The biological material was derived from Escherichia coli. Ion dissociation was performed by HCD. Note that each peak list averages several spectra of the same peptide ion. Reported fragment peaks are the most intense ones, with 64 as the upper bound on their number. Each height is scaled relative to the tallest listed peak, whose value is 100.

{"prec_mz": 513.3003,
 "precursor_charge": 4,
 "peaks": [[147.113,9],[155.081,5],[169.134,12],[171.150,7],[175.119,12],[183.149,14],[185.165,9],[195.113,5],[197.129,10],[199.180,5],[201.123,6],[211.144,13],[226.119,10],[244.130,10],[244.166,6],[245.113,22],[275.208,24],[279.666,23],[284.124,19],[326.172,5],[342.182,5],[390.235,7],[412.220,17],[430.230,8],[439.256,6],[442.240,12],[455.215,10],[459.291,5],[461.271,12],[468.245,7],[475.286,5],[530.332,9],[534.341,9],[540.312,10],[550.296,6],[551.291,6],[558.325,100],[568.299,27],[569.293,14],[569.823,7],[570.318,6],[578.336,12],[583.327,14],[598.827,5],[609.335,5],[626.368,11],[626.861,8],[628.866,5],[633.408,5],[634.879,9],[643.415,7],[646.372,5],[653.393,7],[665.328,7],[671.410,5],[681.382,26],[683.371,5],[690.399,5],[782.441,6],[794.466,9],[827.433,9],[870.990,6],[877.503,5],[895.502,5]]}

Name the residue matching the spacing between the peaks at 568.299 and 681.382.
The distance between the peaks is 113.083, which fits the residue mass of leucine or isoleucine (L/I), 113.084.

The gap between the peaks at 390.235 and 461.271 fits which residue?
The step is 71.036; alanine (A) has residue mass 71.037 and matches it.

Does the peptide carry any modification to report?
The answer is no.

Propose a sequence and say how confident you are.
LPVEELITKLDQLPADKK (near certain)

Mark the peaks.
y1 147.113 | y2 275.208 | y3 390.235 | y4 461.271 | y5 558.325 | y5 2+ 279.666 | y6 671.410 | y10 2+ 578.336 | y11 2+ 628.866 | y15 2+ 870.990 | y17 3+ 646.372 | b2 211.144 | b4 439.256 | b5 568.299 | b6 681.382 | b7 794.466 | b11 2+ 626.368 | b12 2+ 690.399 | y5-H2O 540.312 | y6-H2O 653.393 | y7-NH3 782.441 | y10-NH3 2+ 569.823 | b8-H2O 877.503 | a2 183.149 | internal PV-CO 169.134 | internal PV 197.129 | internal DK 244.130 | internal PAD 284.124 | internal PVE 326.172 | internal PADK 412.220 | internal PVEE 455.215 | b5 iso1 569.293 | y10-NH3 2+ iso1 570.318 | b11 2+ iso1 626.861

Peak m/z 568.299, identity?
Ion: b5. m/z: 568.299. Corresponds to the first 5 residues (LPVEE), charge 1+.

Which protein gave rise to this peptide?
Superoxide dismutase [Mn] (sodA, P00448), residues 52 to 69.

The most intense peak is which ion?
For m/z 558.325, the assignment is y5: the last 5 residues (PADKK), charge 1+.